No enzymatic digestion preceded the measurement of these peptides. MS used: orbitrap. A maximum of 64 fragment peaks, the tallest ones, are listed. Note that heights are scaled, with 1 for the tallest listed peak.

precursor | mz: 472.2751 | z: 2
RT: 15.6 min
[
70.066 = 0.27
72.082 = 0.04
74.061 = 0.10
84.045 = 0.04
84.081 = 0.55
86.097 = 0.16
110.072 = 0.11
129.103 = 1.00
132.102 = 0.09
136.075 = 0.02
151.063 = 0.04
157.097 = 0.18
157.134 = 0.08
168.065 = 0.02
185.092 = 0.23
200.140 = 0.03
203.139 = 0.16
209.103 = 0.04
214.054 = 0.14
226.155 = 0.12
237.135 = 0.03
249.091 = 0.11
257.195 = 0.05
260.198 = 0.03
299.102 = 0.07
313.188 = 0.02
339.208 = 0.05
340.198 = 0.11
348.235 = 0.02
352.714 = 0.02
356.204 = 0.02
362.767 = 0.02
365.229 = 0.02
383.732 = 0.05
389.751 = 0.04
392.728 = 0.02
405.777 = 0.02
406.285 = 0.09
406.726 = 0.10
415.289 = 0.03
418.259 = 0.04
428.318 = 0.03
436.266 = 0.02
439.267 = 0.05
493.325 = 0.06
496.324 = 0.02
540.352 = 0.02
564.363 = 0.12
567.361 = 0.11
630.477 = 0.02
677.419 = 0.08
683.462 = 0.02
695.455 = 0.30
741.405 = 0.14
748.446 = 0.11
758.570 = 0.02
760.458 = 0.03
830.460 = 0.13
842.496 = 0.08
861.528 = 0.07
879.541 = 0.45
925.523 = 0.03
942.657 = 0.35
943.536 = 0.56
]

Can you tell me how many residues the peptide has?
Residues: 8.

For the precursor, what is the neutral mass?
It is 942.536 Da, since (m/z − 1.00728) × 2 gives that value.

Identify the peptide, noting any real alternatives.
TM[Oxidation]KKVHAL
Certainty: 99%

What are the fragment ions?
m/z 132.102: y(1)
m/z 203.139: y(2)
m/z 340.198: y(3)
m/z 439.267: y(4)
m/z 567.361: y(5)
m/z 695.455: y(6)
m/z 348.235: y(6)++
m/z 842.496: y(7)
m/z 249.091: b(2)
m/z 741.405: b(6)
m/z 406.726: b(7)++
m/z 185.092: b(2)-CH4SO
m/z 313.188: b(3)-CH4SO
m/z 540.352: b(5)-CH4SO
m/z 748.446: b(7)-CH4SO
m/z 74.061: a(1)
m/z 943.536: precursor
m/z 365.229: int KVH
m/z 436.266: int KVHA
m/z 493.325: int KKVH
m/z 72.082: immonium V
m/z 84.081: immonium K-NH3
m/z 86.097: immonium L/I
m/z 110.072: immonium H

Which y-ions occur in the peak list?
y1, y2, y3, y4, y5, y6 and y7.

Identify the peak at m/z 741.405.
For m/z 741.405, the assignment is b(6): the first 6 residues (TMKKVH), charge 1+.

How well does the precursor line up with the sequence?
Referenced to the computed m/z of 472.2733, the error is +3.8 ppm.